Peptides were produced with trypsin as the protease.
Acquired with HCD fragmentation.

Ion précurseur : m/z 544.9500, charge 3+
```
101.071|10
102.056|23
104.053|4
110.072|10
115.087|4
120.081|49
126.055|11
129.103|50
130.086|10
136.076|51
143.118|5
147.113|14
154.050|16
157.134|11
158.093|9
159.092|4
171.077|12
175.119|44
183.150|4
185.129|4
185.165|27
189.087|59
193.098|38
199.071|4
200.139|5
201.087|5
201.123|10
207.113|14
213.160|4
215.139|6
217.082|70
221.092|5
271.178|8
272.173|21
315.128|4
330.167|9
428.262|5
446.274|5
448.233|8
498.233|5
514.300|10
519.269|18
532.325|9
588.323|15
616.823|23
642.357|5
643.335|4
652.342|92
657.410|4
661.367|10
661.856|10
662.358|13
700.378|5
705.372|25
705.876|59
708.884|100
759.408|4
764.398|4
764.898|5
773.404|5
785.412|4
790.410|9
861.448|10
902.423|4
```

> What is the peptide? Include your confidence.
* SEIATERDLVAWSR (confidence 99%)

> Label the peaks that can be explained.
immonium E = 102.056 | internal IA-CO = 157.134 | y1-NH3 = 158.093 | immonium W = 159.092 | y1 = 175.119 | internal IA = 185.129 | internal LV-CO = 185.165 | a2 = 189.087 | b2-H2O = 199.071 | internal LV = 213.160 | b2 = 217.082 | b3 = 330.167 | y3 = 448.233 | y4 = 519.269 | y10^2 = 616.823 | y11-H2O^2 = 643.335 | y11^2 = 652.342 | y12-NH3^2 = 700.378 | y12^2 = 708.884 | y13-H2O^2 = 764.398 | y13-NH3^2 = 764.898 | y13^2 = 773.404 | b8 = 902.423

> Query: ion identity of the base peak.
m/z 708.884 is assigned as y12^2, that is, the last 12 residues (IATERDLVAWSR), charge 2+.